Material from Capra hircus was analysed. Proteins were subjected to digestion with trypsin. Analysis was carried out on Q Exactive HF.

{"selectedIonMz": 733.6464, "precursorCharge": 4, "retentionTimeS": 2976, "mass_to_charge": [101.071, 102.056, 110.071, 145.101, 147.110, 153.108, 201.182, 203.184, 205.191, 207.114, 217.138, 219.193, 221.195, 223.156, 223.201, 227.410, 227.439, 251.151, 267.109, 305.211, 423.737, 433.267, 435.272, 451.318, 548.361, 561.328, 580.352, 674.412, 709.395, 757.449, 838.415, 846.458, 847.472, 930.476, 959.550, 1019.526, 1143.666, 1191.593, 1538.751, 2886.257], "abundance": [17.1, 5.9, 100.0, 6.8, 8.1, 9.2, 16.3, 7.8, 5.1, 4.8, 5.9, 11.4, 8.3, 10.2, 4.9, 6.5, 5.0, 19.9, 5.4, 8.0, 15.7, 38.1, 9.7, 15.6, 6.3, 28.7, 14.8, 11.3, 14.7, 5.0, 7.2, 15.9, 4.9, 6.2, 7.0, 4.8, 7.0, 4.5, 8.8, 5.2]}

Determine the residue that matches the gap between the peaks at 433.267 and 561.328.
The gap is 128.061, which matches glutamine (Q), residue mass 128.059.

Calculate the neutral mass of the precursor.
The m/z less the proton mass (1.00728), all multiplied by 4, is 2930.556 Da.

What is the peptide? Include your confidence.
[iTRAQ8plex]-QQLTEDGDSFLHLAIIHEEK[iTRAQ8plex]
Estimated confidence: very strong

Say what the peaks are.
m/z 110.071: H immonium
m/z 433.267: b1
m/z 561.328: b2
m/z 251.151: internal LH
m/z 101.071: Q immonium
m/z 846.458: y4
m/z 423.737: y4(2+)
m/z 451.318: y1
m/z 580.352: y2
m/z 709.395: y3
m/z 674.412: b3
m/z 223.156: internal LH-28
m/z 435.272: internal LHLA
m/z 1538.751: b11
m/z 305.211: tag ion
m/z 838.415: b12(2+)
m/z 959.550: y5
m/z 1143.666: y7
m/z 930.476: b14(2+)
m/z 102.056: E immonium
m/z 267.109: internal HE
m/z 757.449: b4-18
m/z 1019.526: b6
m/z 1191.593: b8

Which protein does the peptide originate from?
NF-kappa-B inhibitor alpha (NFKBIA, A0A452E2Q3), residues 68 to 87.